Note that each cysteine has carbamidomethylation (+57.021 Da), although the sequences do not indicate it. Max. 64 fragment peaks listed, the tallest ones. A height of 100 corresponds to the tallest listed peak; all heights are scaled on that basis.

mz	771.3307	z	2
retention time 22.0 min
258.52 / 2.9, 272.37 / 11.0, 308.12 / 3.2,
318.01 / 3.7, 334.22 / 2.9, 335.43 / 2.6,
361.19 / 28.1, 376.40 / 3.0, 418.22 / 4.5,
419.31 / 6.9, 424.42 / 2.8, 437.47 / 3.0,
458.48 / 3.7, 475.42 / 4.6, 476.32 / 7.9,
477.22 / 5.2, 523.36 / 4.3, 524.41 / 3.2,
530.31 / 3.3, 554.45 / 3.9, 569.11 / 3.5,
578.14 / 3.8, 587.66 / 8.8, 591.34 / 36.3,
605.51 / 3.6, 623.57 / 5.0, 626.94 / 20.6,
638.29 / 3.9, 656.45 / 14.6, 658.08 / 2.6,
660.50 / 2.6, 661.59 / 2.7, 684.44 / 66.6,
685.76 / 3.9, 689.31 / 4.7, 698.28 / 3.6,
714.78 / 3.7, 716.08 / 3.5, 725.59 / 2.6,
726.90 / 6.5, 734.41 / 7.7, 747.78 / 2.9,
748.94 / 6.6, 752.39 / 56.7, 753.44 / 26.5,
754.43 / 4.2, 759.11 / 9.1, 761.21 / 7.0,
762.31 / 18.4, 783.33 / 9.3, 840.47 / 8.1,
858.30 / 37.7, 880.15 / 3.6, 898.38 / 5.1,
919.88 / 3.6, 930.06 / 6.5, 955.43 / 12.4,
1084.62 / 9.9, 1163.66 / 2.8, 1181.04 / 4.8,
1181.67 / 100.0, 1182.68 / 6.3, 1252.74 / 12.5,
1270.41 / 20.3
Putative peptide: CEAPEGDVPEGEPR (99%)
PTMs: only the fixed ones
Chemical formula: C62H96N18O26S
Mass error: +0.3 ppm
Share of listed intensity explained: 61%
Backbone bonds with an ion: 6 of 13
Protein match: AA1-like domain-containing protein (BN1708_007428, A0A0G4M056)
Position in protein: 97-110
Organism: Verticillium longisporum
Residues whose order the peaks leave open: C1-E2, P4-G6, P9-E12, P13-R14
Peak annotations: y2 = 272.37, b3 = 361.19, y5 or b5 = 587.66, y11^2+ = 591.34, y12^2+ = 626.94, y6 = 684.44, b7 = 759.11, p-18^2+ = 762.31, y7 = 783.33, b8-18 = 840.47, b8 = 858.30, y8 = 898.38, b9 or y9 = 955.43, y10 or b10 = 1084.62, y11-18 = 1163.66, y11 = 1181.67, y11 M+1 = 1182.68, y12 = 1252.74, b12 = 1270.41

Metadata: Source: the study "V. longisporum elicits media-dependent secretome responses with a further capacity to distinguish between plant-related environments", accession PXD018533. Material from Verticillium longisporum was analysed. Experimental condition: strain: Vl43; material: culture supernatant (exoproteome); medium: simulated xylem medium; time: 4 days in test medium after 4 days pre-culture. Digestion of the proteins employed trypsin. MS2 spectra: CID, acquired on LTQ Orbitrap Velos. Expect fragment mass errors of up to 0.5 m/z.